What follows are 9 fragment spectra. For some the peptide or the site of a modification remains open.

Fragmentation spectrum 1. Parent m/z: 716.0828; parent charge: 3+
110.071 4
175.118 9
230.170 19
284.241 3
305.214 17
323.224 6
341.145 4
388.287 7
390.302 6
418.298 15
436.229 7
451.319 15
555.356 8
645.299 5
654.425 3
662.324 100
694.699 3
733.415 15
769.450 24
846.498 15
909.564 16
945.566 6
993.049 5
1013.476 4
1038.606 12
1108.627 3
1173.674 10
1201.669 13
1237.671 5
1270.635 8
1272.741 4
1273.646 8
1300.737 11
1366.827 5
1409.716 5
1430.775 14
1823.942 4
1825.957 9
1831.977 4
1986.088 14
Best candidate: [+304.2071]-K[+304.2071]GDEYVIN[-17.0265]GQK[+304.2071] 45% or [+304.2071]-K[+304.2071]GDEYVINGQ[-17.0265]K[+304.2071] 25%
Neutral mass: 2145.227 Da
Peak annotations for the first candidate:
305.214: whole tag
451.319: y1+
733.415: y4+
846.498: y5+
909.564: b3+
945.566: y6+
1038.606: b4+
1108.627: y7+
1173.674: a5+
1201.669: b5+
1237.671: y8+
1272.741: a6+
1300.737: b6+
1409.716: y10+

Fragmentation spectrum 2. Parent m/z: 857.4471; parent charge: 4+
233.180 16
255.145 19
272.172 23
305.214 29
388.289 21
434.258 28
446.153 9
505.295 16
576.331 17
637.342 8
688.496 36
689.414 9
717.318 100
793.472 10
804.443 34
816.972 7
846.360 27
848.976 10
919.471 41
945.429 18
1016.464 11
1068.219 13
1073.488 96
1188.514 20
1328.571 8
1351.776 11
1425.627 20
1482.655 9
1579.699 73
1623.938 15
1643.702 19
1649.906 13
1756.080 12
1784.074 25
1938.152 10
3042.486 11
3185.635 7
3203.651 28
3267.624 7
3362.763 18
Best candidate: [+304.2071]-EAALNDK[+304.2071]K[+304.2071]PGPGM[+15.9949]N[+0.9840]GAVEPC[+45.9877]AQPR as its M+1 isotope 55% or [+304.2071]-EAALN[+0.9840]DK[+304.2071]K[+304.2071]PGPGM[+15.9949]NGAVEPC[+45.9877]AQPR as its M+1 isotope 35%
From protein: Na(+)/H(+) exchange regulatory cofactor NHE-RF3 (Pdzk1, Q9JIL4) | Residues: 111-134 | Neutral mass: 3425.759 Da (M+1 peak)
Peak annotations for the first candidate:
255.145: y2-NH3+
272.172: y2+
305.214: whole tag
434.258: b1+
446.153: internal PC[+45.9877]AQ
505.295: b2+
576.331: b3+
689.414: b4+
717.318: y6+
846.360: y7+
945.429: y8+
1016.464: y9+
1073.488: y10+
1188.514: y11+
1328.571: y13-CH4SO+
1425.627: y14-CH4SO+
1482.655: y15-CH4SO+
1579.699: y16-CH4SO+
1643.702: y16+

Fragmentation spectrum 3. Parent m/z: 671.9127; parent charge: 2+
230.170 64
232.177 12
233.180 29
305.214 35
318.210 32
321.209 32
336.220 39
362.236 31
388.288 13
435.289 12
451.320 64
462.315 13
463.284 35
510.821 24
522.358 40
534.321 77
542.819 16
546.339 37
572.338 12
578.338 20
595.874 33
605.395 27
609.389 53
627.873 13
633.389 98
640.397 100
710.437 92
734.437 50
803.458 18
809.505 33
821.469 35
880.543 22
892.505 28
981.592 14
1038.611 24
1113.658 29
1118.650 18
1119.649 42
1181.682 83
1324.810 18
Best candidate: [+304.2071]-GTAVTSAK[+304.2071] 99%
PTMs: a TMTpro tag on the N-terminus and a TMTpro tag on K8 | Formula: C46[13C]14H105N11[15N]4O18 | Mass error: -0.3 ppm | Cleavages seen: 7 of 7 | From protein: Serine hydrolase BPHL (Bphl, Q8R164) | Residues: 36-43 | Neutral mass: 1341.811 Da
Peak annotations:
305.214: whole tag
362.236: b1+
435.289: a2+
451.320: y1+
463.284: b2+
522.358: y2+
534.321: b3+
605.395: a4+
609.389: y3+
633.389: b4+
710.437: y4+
734.437: b5+
803.458: b6-H2O+
809.505: y5+
821.469: b6+
880.543: y6+
892.505: b7+
981.592: y7+

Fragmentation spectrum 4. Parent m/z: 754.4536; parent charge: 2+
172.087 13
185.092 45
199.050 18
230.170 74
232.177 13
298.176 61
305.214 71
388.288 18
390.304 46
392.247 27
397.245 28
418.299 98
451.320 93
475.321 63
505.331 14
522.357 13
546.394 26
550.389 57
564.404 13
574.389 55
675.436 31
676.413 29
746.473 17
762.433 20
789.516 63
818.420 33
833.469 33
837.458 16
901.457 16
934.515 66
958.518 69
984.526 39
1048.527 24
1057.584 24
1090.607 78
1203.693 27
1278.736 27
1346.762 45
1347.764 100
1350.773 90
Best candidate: [+304.2071]-LGVTAD[-18.0106]DVK[+304.2071] 45% or [+304.2071]-LGVTADD[-18.0106]VK[+304.2071] 45%
From protein: Malate dehydrogenase, cytoplasmic (Mdh1, P14152) | Residues: 171-179 | Neutral mass: 1506.893 Da
Peak annotations for the first candidate:
305.214: whole tag
390.304: a1+
418.299: b1+
451.320: y1+
475.321: b2+
546.394: a3+
550.389: y2+
574.389: b3+
675.436: b4+
746.473: b5+
762.433: y4+
833.469: y5+
934.515: y6+
958.518: b7+
1057.584: b8+
1090.607: y8+

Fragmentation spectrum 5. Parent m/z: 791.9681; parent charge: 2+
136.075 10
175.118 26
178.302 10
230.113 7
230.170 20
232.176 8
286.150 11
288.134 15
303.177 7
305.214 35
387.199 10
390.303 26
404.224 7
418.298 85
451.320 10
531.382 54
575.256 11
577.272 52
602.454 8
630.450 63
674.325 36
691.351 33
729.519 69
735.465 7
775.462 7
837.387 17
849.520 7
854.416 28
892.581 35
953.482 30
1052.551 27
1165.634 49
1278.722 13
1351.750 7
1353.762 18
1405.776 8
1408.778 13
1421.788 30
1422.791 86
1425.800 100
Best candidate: [+304.2071]-LLVVYPW[+3.9949]TQR 90%
PTMs: a TMTpro tag on the N-terminus and oxidation to kynurenine on W7 | Formula: C69[13C]7H120N16[15N]2O18 | Mass error: +0.8 ppm | Cleavages seen: 8 of 9 | Neutral mass: 1581.922 Da
Peak annotations:
136.075: immonium Y
175.118: y1+
230.113: internal TQ
286.150: y2-NH3+
288.134: internal PW[+3.9949]
303.177: y2+
305.214: whole tag
387.199: y3-NH3+
390.303: a1+
404.224: y3+
418.298: b1+
531.382: b2+
577.272: y4-NH3+
602.454: a3+
630.450: b3+
674.325: y5-NH3+
691.351: y5+
729.519: b4+
837.387: y6-NH3+
854.416: y6+
892.581: b5+
953.482: y7+
1052.551: y8+
1165.634: y9+

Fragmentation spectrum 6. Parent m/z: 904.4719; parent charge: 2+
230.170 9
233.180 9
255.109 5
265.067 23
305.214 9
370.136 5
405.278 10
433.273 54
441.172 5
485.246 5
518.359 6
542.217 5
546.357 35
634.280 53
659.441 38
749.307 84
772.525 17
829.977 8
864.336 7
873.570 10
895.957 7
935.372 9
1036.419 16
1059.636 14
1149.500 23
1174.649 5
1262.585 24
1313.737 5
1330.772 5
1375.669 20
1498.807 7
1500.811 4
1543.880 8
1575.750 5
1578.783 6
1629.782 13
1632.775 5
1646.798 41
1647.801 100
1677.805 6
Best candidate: [+304.2071]-QLLLTADDRVNPC[+45.9877] 90%
Neutral mass: 1806.929 Da
Peak annotations:
265.067: y2+
305.214: whole tag
405.278: a1+
433.273: b1+
485.246: internal DRVN
518.359: a2+
546.357: b2+
634.280: y5+
659.441: b3+
749.307: y6+
772.525: b4+
864.336: y7+
873.570: b5+
895.957: precursor-NH3++
935.372: y8+
1036.419: y9+
1059.636: b7+
1149.500: y10+
1262.585: y11+
1313.737: b9-NH3+
1330.772: b9+
1375.669: y12+
1543.880: b11+

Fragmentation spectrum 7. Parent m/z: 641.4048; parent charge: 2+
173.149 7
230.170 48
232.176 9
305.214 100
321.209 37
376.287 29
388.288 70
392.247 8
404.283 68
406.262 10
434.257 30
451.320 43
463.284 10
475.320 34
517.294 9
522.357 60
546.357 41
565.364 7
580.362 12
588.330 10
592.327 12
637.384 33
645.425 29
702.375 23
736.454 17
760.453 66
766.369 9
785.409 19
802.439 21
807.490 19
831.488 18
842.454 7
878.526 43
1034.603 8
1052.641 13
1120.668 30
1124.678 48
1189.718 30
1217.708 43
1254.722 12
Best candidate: [+304.2071]-VAAVN[+0.9840]AK[+304.2071] 99%
PTMs: a TMTpro tag on the N-terminus, deamidation on N5 and a TMTpro tag on K7 | Formula: C45[13C]14H102N10[15N]4O16 | Mass error: +0.1 ppm | Cleavages seen: 6 of 6 | From protein: Titin (Ttn, A2ASS6) | Residues: 31206-31212 | Neutral mass: 1280.795 Da
Peak annotations:
305.214: whole tag
376.287: a1+
404.283: b1+
451.320: y1+
475.320: b2+
522.357: y2+
546.357: b3+
637.384: y3+
645.425: b4+
736.454: y4+
760.453: b5+
807.490: y5+
831.488: b6+
878.526: y6+

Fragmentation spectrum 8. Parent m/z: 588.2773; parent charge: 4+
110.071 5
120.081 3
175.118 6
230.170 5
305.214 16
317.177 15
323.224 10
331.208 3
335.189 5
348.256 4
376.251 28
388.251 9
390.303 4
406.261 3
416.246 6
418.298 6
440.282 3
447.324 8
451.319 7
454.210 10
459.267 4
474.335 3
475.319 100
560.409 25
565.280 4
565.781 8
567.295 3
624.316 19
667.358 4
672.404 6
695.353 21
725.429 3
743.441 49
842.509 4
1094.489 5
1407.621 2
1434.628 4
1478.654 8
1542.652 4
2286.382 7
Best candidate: [+304.2071]-C[+45.9877]IGAIAMTEP[+15.9949]GAGSDLQGVR, carrying a calcium ion in place of two protons (+37.947 Da) at an undetermined site 30% or [+304.2071]-C[+45.9877]IGAIAM[+15.9949]TEPGAGSDLQGVR, carrying a calcium ion in place of two protons (+37.947 Da) at an undetermined site 5%
Neutral mass: 2349.080 Da
Peak annotations for the first candidate:
175.118: y1+
305.214: whole tag
331.208: y3+
335.189: y6-H2O++
454.210: b1+
459.267: y4+
567.295: b2+
624.316: b3+
667.358: a4+
695.353: b4+
1542.652: y15+

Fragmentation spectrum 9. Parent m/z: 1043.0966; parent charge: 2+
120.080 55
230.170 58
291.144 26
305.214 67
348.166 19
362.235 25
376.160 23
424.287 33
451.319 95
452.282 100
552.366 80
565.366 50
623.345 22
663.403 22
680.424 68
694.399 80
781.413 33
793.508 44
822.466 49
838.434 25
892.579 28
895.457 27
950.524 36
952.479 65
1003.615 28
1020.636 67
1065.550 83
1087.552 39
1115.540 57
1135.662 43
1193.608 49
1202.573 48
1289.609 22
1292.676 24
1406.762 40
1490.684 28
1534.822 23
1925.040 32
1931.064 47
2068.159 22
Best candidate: [+304.2071]-FLEQQN[+0.9840]QVLQTK[+304.2071] 99%
PTMs: a TMTpro tag on the N-terminus, deamidation on N6 and a TMTpro tag on K12 | Formula: C81[13C]14H155N19[15N]4O28 | Mass error: +1.1 ppm | Cleavages seen: 10 of 11 | Neutral mass: 2084.179 Da
Peak annotations:
120.080: immonium F
305.214: whole tag
424.287: a1+
451.319: y1+
452.282: b1+
552.366: y2+
565.366: b2+
663.403: y3-NH3+
680.424: y3+
793.508: y4+
822.466: b4+
892.579: y5+
950.524: b5+
1003.615: y6-NH3+
1020.636: y6+
1065.550: b6+
1135.662: y7+
1193.608: b7+
1292.676: b8+

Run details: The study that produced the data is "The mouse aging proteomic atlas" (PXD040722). The sample material stems from Mus musculus. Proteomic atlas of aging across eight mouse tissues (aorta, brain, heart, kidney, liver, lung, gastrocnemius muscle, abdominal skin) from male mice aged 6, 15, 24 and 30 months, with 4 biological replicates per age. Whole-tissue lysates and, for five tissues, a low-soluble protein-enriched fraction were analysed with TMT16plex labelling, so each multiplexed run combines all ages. The proteins underwent trypsin digestion. The mass spectrometer was Orbitrap Fusion Lumos.